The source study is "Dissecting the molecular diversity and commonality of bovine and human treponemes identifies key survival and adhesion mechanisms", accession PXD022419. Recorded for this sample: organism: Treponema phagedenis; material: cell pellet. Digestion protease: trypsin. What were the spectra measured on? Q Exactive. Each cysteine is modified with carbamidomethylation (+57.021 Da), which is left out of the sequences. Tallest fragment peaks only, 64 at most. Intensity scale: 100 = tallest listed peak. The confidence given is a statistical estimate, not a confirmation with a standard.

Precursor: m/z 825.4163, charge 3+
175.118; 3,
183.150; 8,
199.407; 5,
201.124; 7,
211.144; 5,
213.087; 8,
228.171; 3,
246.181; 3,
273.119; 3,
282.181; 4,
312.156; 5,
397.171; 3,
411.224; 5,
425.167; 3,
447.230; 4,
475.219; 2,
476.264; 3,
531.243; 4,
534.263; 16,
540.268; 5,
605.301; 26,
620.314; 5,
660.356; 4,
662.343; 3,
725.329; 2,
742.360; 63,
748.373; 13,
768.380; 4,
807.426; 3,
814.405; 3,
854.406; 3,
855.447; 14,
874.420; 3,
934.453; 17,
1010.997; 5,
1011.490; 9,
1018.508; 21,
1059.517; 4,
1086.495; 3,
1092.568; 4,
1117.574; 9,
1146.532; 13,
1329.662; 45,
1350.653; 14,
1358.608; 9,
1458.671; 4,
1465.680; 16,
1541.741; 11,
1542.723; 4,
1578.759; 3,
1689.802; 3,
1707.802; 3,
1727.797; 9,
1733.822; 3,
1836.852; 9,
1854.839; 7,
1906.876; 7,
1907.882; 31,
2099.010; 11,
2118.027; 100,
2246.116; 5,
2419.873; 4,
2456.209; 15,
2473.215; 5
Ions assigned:
* 246.181 = y2
* 660.356 = y6
* 807.426 = y7
* 1092.568 = y9
* 1350.653 = y11
* 1465.680 = y12
* 1578.759 = y13
* 1707.802 = y14
* 854.406 = y14²⁺
* 1836.852 = y15
* 1907.882 = y16
* 1010.997 = y17²⁺
* 2118.027 = y18
* 1059.517 = y18²⁺
* 2246.116 = y19
* 228.171 = y2-H2O
* 1689.802 = y14-H2O
* 201.124 = a2
* 282.181 = int PLA
* 411.224 = int PLAE
* 540.268 = int PLAEE
ID: EVKPLAEEIDEEERFPSETVK (prob. 99%)
Calculated monoisotopic mass: 2473.2224 Da; Explained intensity: 36%; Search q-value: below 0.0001; Source protein: Cyclohex-1-ene-1-carbonyl-CoA dehydrogenase (bcd, A0A0B7GY05); Location: 23-43; Observed mass: 2473.227 Da
Likely co-fragmented peptide: ASNPIHQWPDPDVYIHASSGQR/3 at m/z 825.73, with y1 175.118, b3 273.119, y4 447.230, y5 534.263, y6 605.301, b6 620.314, y7 742.360, b7 748.373, y8 855.447, b8 934.453, y9 1018.508, y10 1117.574, b10 1146.532, y12 1329.662, b12 1358.608, y14 1541.741, b15 1733.822